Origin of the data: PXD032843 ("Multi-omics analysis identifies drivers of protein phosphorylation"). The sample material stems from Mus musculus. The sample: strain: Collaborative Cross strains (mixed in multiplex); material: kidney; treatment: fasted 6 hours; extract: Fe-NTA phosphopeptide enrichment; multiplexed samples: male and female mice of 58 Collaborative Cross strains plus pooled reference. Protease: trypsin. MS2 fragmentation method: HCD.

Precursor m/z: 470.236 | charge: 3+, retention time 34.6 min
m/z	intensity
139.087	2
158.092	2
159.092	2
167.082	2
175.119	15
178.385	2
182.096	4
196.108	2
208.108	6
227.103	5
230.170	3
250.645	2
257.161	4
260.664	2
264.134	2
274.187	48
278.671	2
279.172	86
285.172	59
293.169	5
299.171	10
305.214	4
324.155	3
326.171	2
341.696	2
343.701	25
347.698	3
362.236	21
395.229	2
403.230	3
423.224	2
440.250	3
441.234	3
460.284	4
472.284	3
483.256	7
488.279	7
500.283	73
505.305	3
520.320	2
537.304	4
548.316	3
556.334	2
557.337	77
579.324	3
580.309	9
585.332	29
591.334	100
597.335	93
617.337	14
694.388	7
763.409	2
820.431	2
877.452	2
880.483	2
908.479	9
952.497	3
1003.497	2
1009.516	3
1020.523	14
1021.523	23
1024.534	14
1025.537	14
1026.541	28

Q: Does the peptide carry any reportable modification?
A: Reportable modification: yes; a TMTpro tag on the N-terminus and phosphorylation on S3.

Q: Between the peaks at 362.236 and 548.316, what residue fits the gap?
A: The gap equals 186.080 and corresponds to tryptophan (W), which has a residue mass of 186.079.

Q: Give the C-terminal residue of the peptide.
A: Arginine, R.

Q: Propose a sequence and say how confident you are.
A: [+304.2071]-GWS[+79.9663]PPPEVR, 99%

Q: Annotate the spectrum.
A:
- 158.09: y1-NH3
- 159.09: imm(W)
- 175.12: y1
- 250.65: y4^2
- 257.16: y2-NH3
- 274.19: y2
- 299.17: y5^2
- 305.21: tag ion
- 324.16: int. PPE
- 326.17: int. PEV
- 347.70: y6^2
- 362.24: b1
- 403.23: y3
- 423.22: int. PPEV
- 483.26: y4-NH3
- 500.28: y4
- 520.32: a2
- 548.32: b2
- 579.32: y5-H2O
- 580.31: y5-NH3
- 597.34: y5
- 617.34: b3-H3PO4
- 694.39: y6
- 763.41: y7-H3PO4